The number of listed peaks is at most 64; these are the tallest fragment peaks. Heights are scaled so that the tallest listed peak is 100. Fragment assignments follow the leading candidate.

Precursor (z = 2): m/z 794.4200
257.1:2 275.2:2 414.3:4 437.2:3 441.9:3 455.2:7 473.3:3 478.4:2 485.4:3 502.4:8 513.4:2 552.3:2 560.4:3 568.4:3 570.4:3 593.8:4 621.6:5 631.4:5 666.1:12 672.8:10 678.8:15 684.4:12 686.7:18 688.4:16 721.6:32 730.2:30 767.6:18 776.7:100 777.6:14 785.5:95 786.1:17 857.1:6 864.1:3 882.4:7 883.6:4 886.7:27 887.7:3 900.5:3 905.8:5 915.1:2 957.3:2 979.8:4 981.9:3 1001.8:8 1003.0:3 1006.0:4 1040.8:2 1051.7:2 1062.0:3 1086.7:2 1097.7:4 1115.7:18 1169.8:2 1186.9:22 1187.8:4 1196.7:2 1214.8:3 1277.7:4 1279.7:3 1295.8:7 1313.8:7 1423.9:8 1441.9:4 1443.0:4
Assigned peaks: y2 +KK at 275.2 | y4 +QV at 502.4 | y5 +E at 631.4 | y6 +G at 688.4 | y8 +VV at 886.7 | y9 +D at 1001.8 | y10 +N at 1115.7 | y11 +A at 1186.9 | y13++ +GK at 686.7 | y14++ +S at 730.2 | b5 at 473.3 | b9 at 900.5 | b11 +GE at 1086.7 | b12 +Q at 1214.8 | b13 +V at 1313.8 | b14++ +K at 721.6 | y4-NH3 at 485.4 | y10-H2O at 1097.7 | y11-NH3 at 1169.8 | b6-NH3 at 570.4 | b7-H2O at 684.4 | b9-H2O at 882.4 | b12-H2O at 1196.7 | b13-H2O at 1295.8 | b14-H2O at 1423.9 | prec-H2O++ at 785.5 | y8 13C at 887.7 | y11 13C at 1187.8
Best hit: ESGKANDVVGEQVKK
Match probability: 99%
Backbone bonds with an ion: 12 of 14 | Protein match: Triosephosphate isomerase (tpiA, A6QF83) | Organism: Staphylococcus aureus | Neutral mass: 1586.825 Da | Order not shown by the fragments: G3-K4

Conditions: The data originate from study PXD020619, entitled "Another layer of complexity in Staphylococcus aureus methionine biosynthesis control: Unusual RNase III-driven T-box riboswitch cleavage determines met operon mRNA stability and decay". Species: Staphylococcus aureus subsp. aureus str. Newman. Sample conditions: strain: Newman; material: cells; medium: chemically defined medium without methionine; treatment: methionine addition after methionine deprivation; dose: 10 mM methionine. Peptides were generated by digestion with trypsin. Fragment m/z values are accurate only to about 0.5.